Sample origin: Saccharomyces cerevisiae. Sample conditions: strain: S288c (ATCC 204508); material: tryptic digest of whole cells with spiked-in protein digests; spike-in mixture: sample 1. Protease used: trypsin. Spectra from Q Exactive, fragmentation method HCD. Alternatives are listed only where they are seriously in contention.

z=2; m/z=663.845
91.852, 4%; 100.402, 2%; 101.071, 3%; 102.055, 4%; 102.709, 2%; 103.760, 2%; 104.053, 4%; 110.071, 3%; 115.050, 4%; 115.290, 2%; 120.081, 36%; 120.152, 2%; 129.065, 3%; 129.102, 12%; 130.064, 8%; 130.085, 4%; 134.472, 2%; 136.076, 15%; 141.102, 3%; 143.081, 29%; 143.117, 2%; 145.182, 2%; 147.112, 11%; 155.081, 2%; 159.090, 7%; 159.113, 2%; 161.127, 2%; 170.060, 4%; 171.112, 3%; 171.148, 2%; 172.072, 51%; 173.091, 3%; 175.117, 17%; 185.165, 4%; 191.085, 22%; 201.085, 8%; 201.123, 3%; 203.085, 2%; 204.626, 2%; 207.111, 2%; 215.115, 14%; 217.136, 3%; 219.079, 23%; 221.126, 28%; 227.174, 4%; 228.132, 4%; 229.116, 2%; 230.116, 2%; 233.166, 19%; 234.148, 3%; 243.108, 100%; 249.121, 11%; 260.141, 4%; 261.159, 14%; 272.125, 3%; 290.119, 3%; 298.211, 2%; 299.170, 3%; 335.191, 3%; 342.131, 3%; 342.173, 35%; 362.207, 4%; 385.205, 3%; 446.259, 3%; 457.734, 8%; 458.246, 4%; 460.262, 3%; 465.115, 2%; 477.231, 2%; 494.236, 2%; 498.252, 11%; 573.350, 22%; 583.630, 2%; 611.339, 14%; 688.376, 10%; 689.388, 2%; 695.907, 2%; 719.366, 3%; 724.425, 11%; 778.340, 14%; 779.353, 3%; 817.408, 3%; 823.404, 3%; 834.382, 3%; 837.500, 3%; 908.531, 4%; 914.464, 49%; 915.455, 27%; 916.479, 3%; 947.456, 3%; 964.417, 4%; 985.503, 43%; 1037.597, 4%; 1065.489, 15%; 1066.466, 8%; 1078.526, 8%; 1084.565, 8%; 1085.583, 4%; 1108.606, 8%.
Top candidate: SMAEALLLYTSK (confidence 0.90)
Mods: none
Calculated monoisotopic mass: 1325.6901 Da
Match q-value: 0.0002
Protein match: Ubiquitin carboxyl-terminal hydrolase 10 (UBP10, P53874)
Protein positions: 89-100
Taxon: Saccharomyces cerevisiae
Neutral mass: 1325.675 Da
Residues whose order the peaks leave open: S1-M2
Ion assignments: E immonium (102.055) | M immonium (104.053) | y1-H2O (129.102) | y1-NH3 (130.085) | Y immonium (136.076) | y1 (147.112) | a2 (191.085) | b2 (219.079) | y2 (234.148) | b3 (290.119) | y3 (335.191) | y8-NH3^2+ (446.259) | y4 (498.252) | y5 (611.339) | y6 (724.425) | y7 (837.500) | y8 (908.531) | y9 (1037.597) | y10 (1108.606)